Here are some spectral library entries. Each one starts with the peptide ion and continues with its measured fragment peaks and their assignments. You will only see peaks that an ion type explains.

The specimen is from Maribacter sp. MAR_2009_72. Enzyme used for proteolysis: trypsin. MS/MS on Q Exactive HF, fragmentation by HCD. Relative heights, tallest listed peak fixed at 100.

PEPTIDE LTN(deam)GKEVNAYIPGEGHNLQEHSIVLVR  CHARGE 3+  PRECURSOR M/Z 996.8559
644.3262 / 7% (b6), 686.4547 / 6% (y6), 722.9036 / 6% (y12++),
743.3948 / 8% (b7), 751.4146 / 6% (y13++), 823.5149 / 10% (y7),
844.4425 / 6% (y15++), 883.9731 / 7% (y16-H2O++), 884.4645 / 9% (y16-NH3++),
892.9726 / 100% (y16++), 928.4673 / 6% (b9), 949.5242 / 16% (y17++),
952.5663 / 9% (y8), 990.8471 / 14% (prec-H2O+++), 1031.0461 / 9% (y18++),
1066.5630 / 9% (y19++), 1080.6123 / 14% (y9), 1091.5416 / 10% (b10),
1123.5896 / 16% (y20++), 1173.1284 / 11% (y21++), 1193.6973 / 9% (y10),
1204.6178 / 18% (b11), 1237.6501 / 8% (y22++), 1307.7399 / 10% (y11),
1784.9489 / 18% (y16)
Match probability: 90%

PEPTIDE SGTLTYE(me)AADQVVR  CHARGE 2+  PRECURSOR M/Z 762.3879
136.0757 / 43% (imm Y), 175.1191 / 20% (y1), 228.0971 / 25% (b3-H2O),
246.1084 / 39% (b3), 341.1816 / 12% (b4-H2O), 442.2272 / 21% (b5-H2O),
501.3186 / 26% (y4), 681.3517 / 12% (y12-H2O++), 687.3806 / 36% (y6),
753.3796 / 11% (prec-H2O++), 753.8699 / 13% (prec-NH3++), 758.4146 / 56% (y7),
901.4722 / 78% (y8), 1064.5349 / 100% (y9), 1165.5796 / 79% (y10)
Match probability: 90%

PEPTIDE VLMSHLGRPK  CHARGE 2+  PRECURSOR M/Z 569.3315
84.0811 / 23% (imm K-NH3), 86.0967 / 100% (imm L/I), 104.0530 / 28% (imm M),
110.0715 / 23% (imm H), 129.1021 / 38% (y1-H2O), 130.0862 / 9% (y1-NH3),
147.1126 / 18% (y1), 185.1647 / 100% (a2), 213.1594 / 96% (b2),
225.0980 / 11% (int SH), 244.1652 / 23% (y2), 344.1994 / 9% (b3),
354.2188 / 46% (y6++), 356.1398 / 8% (int MSH), 397.7341 / 44% (y7++),
454.2483 / 9% (y8-H2O++), 457.2877 / 71% (y4), 463.2552 / 81% (y8++),
469.2241 / 7% (int LMSH), 519.7972 / 51% (y9++), 560.3273 / 14% (prec-H2O++),
681.3771 / 10% (b6), 707.4304 / 43% (y6), 794.4625 / 72% (y7),
894.4897 / 10% (b8), 925.5020 / 66% (y8)
Match probability: 99%